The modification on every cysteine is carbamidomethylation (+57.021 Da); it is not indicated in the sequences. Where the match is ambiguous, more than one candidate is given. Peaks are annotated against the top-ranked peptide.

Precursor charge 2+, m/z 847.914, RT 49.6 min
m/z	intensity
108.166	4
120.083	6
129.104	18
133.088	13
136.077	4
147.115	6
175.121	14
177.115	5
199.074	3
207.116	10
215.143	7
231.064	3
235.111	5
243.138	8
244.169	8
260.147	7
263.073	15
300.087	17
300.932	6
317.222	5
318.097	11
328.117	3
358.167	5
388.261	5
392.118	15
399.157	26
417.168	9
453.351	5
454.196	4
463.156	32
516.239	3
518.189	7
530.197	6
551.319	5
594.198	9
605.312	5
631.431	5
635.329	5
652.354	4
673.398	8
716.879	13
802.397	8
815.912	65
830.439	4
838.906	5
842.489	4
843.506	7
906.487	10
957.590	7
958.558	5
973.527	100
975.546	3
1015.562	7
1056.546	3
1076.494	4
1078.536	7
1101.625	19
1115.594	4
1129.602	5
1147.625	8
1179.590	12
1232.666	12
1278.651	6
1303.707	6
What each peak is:
175.12	y1+ +R
635.33	y5+
973.53	y8+ +PLQ
1101.63	y9+ +K
551.32	y9++
1232.67	y10+ +M
1303.71	y11+ +A
652.35	y11++
716.88	y12++ +E
263.07	b2+ +M[Oxidation]D
392.12	b3+ +E
463.16	b4+ +A
594.20	b5+ +M
199.07	b2-CH4SO+
328.12	b3-CH4SO+
399.16	b4-CH4SO+
530.20	b5-CH4SO+
815.91	parent-CH4SO++
838.91	parent-H2O++
Likeliest peptide: M[Oxidation]DEAMKPLQSLMER
Est. probability: 99%
Molecular formula: C69H119N19O24S3 | Calculated monoisotopic mass: 1693.7837 Da | Explained intensity: 54% | Bond coverage: 7 of 13 | Organism: Brochothrix thermosphacta | Observed mass: 1693.813 Da | Order taken from the database: M1-D2, P7-Q9, S10-E13

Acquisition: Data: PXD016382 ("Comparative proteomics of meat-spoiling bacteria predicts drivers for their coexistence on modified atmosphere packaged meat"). Experimental condition: material: bacterial cells; medium: meat simulation medium; time: exponential growth phase. Cleavage enzyme: trypsin. The mass spectrometer used was Q Exactive HF-X, with HCD as the fragmentation method.